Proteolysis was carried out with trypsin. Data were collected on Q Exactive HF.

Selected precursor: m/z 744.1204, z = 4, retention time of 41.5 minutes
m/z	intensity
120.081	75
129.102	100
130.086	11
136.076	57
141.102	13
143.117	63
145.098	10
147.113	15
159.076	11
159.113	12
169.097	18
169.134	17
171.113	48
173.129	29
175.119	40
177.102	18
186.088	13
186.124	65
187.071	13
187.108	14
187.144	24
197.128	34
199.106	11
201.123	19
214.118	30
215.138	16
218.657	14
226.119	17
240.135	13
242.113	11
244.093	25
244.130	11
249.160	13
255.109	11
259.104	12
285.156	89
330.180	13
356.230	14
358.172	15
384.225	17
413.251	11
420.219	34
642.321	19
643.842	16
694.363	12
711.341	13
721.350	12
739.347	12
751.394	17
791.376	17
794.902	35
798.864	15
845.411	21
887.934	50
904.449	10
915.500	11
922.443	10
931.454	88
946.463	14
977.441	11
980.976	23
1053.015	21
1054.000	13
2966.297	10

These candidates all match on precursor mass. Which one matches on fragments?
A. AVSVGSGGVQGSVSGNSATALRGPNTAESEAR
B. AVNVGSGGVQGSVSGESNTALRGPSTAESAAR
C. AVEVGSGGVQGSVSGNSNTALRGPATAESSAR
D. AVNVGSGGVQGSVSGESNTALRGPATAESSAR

D. The matched b and y ions number 3 for A, 14 for B, 9 for C and 16 for D.

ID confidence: confident, 99%
Ions assigned: a2 = 143.117, b2 = 171.113, y1 = 175.119, int. GGV = 214.118, int. GPA = 226.119, int. VGS = 244.130, int. GSGG = 259.104, b3 = 285.156, a4 = 356.230, int. NVGS = 358.172, b4 = 384.225, y4 = 420.219, b8 = 642.321, y13 2+ = 643.842, y14 2+ = 694.363, y7 = 721.350, y15 2+ = 751.394, y16 2+ = 794.902, y18 2+ = 887.934, y19-H2O 2+ = 922.443, y19 2+ = 931.454, y10 = 946.463, y20 2+ = 980.976, y22 2+ = 1053.015